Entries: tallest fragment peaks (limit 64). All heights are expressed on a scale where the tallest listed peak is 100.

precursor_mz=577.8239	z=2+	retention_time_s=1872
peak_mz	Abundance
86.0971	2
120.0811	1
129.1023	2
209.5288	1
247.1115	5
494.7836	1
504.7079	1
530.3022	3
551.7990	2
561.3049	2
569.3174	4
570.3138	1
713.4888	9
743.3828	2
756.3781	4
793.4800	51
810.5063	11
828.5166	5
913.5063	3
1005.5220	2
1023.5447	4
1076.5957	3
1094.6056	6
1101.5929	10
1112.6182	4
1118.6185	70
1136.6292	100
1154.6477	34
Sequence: NPDDRRRLL
P(correct): 0.90
Alternative assignments: none found
Modified residues: none | Elemental formula: C47H83N19O15 | Intensity explained: 11% | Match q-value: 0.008 | Protein match: SAM domain-containing protein SAMSN-1 (SAMSN1, Q9NSI8) | Location: 288-296
Fragment annotation: [(86.0971, "L/I immonium"), (569.3174, "parent-NH3²⁺"), (713.4888, "y5"), (810.5063, "y6-H2O"), (828.5166, "y6"), (1005.5220, "b8-H2O"), (1023.5447, "b8")]

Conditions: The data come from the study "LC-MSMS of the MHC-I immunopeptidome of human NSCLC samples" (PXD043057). Origin (species): Homo sapiens. Conditions of this sample: material: lung tumor tissue; clinical group: non-small cell lung carcinoma; extract: MHC class I immunoprecipitation (W6/32), eluted peptides. No protease was used to prepare these peptides. Spectrometer: orbitrap.